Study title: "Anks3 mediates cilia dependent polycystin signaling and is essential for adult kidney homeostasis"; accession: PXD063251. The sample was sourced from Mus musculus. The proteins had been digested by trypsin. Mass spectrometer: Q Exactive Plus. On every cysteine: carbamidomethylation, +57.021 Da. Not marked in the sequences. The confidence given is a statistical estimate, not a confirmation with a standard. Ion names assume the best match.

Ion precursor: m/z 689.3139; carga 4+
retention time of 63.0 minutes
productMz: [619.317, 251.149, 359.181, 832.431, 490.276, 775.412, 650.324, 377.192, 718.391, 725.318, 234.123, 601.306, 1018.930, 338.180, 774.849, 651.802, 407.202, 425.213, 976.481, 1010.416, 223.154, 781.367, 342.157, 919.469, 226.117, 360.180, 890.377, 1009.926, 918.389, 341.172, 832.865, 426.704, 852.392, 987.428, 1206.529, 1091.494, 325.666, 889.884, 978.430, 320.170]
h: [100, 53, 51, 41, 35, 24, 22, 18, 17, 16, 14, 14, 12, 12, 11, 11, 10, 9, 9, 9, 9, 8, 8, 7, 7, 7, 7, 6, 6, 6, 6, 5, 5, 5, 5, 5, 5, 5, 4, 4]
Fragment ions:
377.192: y(2)
490.276: y(3)
619.317: y(4)
718.391: y(5)
775.412: y(6)
832.431: y(7)
919.469: y(8)
976.481: y(9)
1091.494: y(10)
1206.529: y(11)
987.428: y(18)^2
251.149: b(2)
338.180: b(3)
425.213: b(4)
650.324: b(6)
325.666: b(6)^2
781.367: b(7)
852.392: b(8)
426.704: b(8)^2
651.802: b(12)^2
725.318: b(13)^2
774.849: b(14)^2
889.884: b(16)^2
918.389: b(17)^2
1018.930: b(20)^2
359.181: y(2)-H2O
601.306: y(4)-H2O
978.430: y(18)-H2O^2
320.170: b(3)-H2O
407.202: b(4)-H2O
1009.926: b(20)-H2O^2
1010.416: b(20)-NH3^2
223.154: a(2)
226.117: internal PQ
Peptide: LHSSPQMAAQHNM(+15.99)VDDGSGGVEIW(+15.99)R
Certainty: 0.75
Measured neutral mass: 2753.226 Da